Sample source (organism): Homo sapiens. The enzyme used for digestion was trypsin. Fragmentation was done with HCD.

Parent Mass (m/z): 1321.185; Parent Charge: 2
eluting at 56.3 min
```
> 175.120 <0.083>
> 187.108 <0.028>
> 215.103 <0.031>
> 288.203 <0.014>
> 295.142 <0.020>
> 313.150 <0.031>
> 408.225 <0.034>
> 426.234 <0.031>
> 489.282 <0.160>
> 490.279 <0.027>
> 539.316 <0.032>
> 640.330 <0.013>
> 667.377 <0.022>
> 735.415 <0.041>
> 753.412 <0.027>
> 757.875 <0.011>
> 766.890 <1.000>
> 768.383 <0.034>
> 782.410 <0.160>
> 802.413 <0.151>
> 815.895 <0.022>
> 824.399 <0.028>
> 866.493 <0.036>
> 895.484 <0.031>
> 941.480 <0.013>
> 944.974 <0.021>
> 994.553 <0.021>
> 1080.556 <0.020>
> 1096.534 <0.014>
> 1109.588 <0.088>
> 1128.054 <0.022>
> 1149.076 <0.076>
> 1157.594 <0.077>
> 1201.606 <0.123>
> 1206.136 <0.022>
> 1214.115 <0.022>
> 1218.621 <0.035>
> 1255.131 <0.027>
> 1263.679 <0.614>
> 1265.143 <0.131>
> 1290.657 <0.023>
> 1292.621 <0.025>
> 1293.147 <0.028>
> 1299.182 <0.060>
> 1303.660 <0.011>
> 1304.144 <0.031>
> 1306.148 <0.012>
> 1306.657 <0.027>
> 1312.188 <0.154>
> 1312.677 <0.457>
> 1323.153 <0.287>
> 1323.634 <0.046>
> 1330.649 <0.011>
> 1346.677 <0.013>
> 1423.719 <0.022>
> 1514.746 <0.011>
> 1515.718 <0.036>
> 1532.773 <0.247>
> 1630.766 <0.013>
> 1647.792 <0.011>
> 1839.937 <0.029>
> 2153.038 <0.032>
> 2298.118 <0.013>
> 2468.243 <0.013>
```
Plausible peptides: {"DVLPGGTIIQDWQPYRPSESNLR": "99%"}
Calculated monoisotopic mass: 2640.3296 Da; Bond coverage: 15 of 22; From protein: Probable N-acetyltransferase 16 (NAT16, Q8N8M0); Position in protein: 235-257; Taxon: Homo sapiens; Order not fixed by the main ion series: P4-G5, G6-T7, P14-R16, P17-E19, S20-N21
Fragment assignments: [(175.120, "y1"), (187.108, "a2"), (215.103, "b2"), (288.203, "y2"), (313.150, "internal PGGT"), (426.234, "internal PGGTI"), (489.282, "y4"), (539.316, "internal PGGTII"), (640.330, "b7"), (735.415, "b8-H2O"), (753.412, "b8"), (757.875, "y12-H2O 2+"), (766.890, "y12 2+"), (802.413, "y7"), (815.895, "y13-NH3 2+"), (824.399, "y13 2+"), (866.493, "b9"), (941.480, "y8-NH3"), (944.974, "y15 2+"), (994.553, "b10"), (1080.556, "y18 2+"), (1109.588, "b11"), (1149.076, "y20-NH3 2+"), (1157.594, "y20 2+"), (1201.606, "y10-NH3"), (1214.115, "y21 2+"), (1218.621, "y10"), (1255.131, "y22-NH3 2+"), (1263.679, "y22 2+"), (1312.188, "p-H2O 2+"), (1312.677, "p-NH3 2+"), (1346.677, "y11"), (1423.719, "b13"), (1514.746, "y12-H2O"), (1515.718, "y12-NH3"), (1532.773, "y12"), (1630.766, "y13-NH3"), (1647.792, "y13"), (1839.937, "b16"), (2153.038, "b19")]